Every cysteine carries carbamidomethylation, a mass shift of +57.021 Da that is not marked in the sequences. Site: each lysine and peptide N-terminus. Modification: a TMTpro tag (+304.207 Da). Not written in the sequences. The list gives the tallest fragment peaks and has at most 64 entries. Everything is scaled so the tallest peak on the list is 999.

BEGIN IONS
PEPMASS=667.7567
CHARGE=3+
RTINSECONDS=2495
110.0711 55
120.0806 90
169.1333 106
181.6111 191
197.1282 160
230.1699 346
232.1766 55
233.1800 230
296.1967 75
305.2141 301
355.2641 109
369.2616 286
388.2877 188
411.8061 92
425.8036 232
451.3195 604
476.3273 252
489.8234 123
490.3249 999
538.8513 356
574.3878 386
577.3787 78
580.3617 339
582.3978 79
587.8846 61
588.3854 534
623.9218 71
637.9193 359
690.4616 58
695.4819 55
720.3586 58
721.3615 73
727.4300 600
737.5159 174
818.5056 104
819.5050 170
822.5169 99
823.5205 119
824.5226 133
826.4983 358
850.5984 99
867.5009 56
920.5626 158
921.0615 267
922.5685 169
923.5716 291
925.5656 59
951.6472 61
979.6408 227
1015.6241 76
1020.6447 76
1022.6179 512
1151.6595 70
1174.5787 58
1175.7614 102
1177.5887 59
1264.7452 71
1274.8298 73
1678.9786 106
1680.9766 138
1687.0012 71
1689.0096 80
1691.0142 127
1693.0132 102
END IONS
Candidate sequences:
  KLEPVVFEK, 0.99
PTMs: only the fixed ones
Elemental formula: C76[13C]21H160N14[15N]6O23
Matched intensity: 58%
Cleavages seen: 8 of 8
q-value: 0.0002
Precursor neutral mass: 2000.248 Da
Peaks accounted for: y1 451.3195, y2 580.3617, y3 727.4300, y4 826.4983, y5 925.5656, y6 1022.6179, y7 1151.6595, y8 1264.7452, b1 737.5159, b1++ 369.2616, b2 850.5984, b2++ 425.8036, b3 979.6408, b3++ 490.3249, b4++ 538.8513, b5 1175.7614, b5++ 588.3854, b6 1274.8298, b6++ 637.9193, a3 951.6472, int(PV-CO) 169.1333, int(PV) 197.1282, int(PVV) 296.1967, imm F 120.0806, intact tag 305.2141

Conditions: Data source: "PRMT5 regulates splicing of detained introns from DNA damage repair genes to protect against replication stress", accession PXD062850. The sample was prepared from Homo sapiens. Experimental condition: material: Merkel cell carcinoma cells. Digestion: trypsin. These are HCD spectra acquired on Orbitrap Eclipse.